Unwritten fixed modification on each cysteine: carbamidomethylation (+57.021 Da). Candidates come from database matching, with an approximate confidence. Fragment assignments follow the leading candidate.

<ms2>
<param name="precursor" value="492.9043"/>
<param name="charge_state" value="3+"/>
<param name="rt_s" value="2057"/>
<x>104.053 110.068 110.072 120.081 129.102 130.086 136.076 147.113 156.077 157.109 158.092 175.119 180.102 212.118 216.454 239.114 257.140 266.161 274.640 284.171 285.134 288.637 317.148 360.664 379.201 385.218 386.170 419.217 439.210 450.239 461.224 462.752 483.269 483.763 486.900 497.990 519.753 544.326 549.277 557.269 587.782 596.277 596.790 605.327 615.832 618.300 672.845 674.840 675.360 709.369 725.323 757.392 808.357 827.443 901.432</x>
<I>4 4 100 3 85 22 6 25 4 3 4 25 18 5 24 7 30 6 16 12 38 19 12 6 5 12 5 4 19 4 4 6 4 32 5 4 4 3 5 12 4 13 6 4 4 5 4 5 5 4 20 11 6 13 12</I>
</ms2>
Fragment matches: [(147.113, "y1 +K"), (284.171, "y2 +H"), (385.218, "y3 +T"), (557.269, "y5 +GD"), (757.392, "y7 +SL"), (379.201, "y7++"), (901.432, "y9 +GS"), (519.753, "y10++ +H"), (596.790, "y12++ +PG"), (285.134, "b2 +HF"), (439.210, "b4 +PG"), (288.637, "b5++ +H"), (317.148, "b6++ +G"), (360.664, "b7++ +S"), (129.102, "y1-H2O"), (130.086, "y1-NH3"), (266.161, "y2-H2O"), (587.782, "y12-H2O++"), (257.140, "a2"), (486.900, "precursor-H2O+++"), (239.114, "internal TH"), (110.072, "H immonium"), (120.081, "F immonium")]
Peptide: HFPGHGSSLGDTHK
P(correct): 99%
Molecular formula: C64H93N21O20 | Monoisotopic mass: 1475.6906 Da | Error: +0.3 ppm | Explained intensity: 63% | Bonds covered: 9 of 13 | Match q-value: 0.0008

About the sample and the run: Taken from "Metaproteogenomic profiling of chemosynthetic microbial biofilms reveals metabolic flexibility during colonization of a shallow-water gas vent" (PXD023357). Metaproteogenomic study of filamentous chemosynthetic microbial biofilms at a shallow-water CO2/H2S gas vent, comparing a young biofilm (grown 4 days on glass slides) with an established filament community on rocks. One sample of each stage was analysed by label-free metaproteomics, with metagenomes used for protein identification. Sample details: organism: microbial mat metagenome (Epsilon- and Gammaproteobacteria); material: filamentous microbial biofilm; setting: shallow-water marine gas vent, about 3 m depth; extract: total protein, Laemmli buffer and urea, in-gel trypsin digest; method: label-free nanoLC-MS/MS, C18, Q Exactive HF, data-dependent acquisition. Enzymatic digestion was performed using trypsin.